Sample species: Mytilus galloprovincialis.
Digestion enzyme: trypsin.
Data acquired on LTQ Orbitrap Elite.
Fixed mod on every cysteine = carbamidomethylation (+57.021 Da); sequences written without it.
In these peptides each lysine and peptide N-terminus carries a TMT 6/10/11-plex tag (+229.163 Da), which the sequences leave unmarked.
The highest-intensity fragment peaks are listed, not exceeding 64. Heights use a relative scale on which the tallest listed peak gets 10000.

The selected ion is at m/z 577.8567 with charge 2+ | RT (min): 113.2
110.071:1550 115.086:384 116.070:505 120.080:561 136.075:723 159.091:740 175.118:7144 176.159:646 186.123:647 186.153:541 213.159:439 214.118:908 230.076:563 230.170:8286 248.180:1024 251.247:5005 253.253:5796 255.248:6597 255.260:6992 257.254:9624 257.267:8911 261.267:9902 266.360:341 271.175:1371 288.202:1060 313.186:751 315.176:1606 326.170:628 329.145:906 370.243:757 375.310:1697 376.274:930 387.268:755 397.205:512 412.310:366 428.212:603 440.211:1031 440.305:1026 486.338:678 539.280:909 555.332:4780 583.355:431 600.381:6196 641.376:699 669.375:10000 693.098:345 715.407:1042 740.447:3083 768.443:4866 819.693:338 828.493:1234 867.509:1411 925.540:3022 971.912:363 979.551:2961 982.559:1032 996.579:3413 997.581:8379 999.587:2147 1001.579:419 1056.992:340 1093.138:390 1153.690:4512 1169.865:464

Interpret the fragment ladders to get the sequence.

Neutral precursor mass: 1153.699 Da, from m/z 577.8567 at charge 2+.

Reading the y ions from the C-terminus, with water plus a proton (19.018) as the start:
y1 175.118: +156.100 = R
y2 288.202: +113.084 = L/I
y3 387.268: +99.066 = V
y4 486.338: +99.070 = V
y5 600.381: +114.043 = N
y6 715.407: +115.026 = D
y7 828.493: +113.086 = L/I
Last y -> MH+ (whole peptide): 326.21 = P with the terminal +229.16

We read the b series from the N-terminus, starting from a proton (1.007):
b2 440.305: +439.298 = a gap that could be L/I + P, after taking off the terminal +229.16
b3 555.332: +115.027 = D
b4 669.375: +114.043 = N
b5 768.443: +99.068 = V
b6 867.509: +99.066 = V
Spacing between the final b ion and MH+ minus water: 269.19 = a gap that could be L/I + R

Assigned peptide PLDNVVLR, theoretical mass 1153.702 Da. Caveat: nothing in these steps tells L from I.

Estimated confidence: very strong
What each peak is: 175.118 y1, 230.170 tag ion, 271.175 y2-NH3, 288.202 y2, 313.186 internal-NVV, 329.145 internal-DNV, 370.243 y3-NH3, 387.268 y3, 412.310 a2, 428.212 internal-DNVV, 440.305 b2, 486.338 y4, 555.332 b3, 583.355 y5-NH3, 600.381 y5, 641.376 a4, 669.375 b4, 715.407 y6, 740.447 a5, 768.443 b5, 828.493 y7, 867.509 b6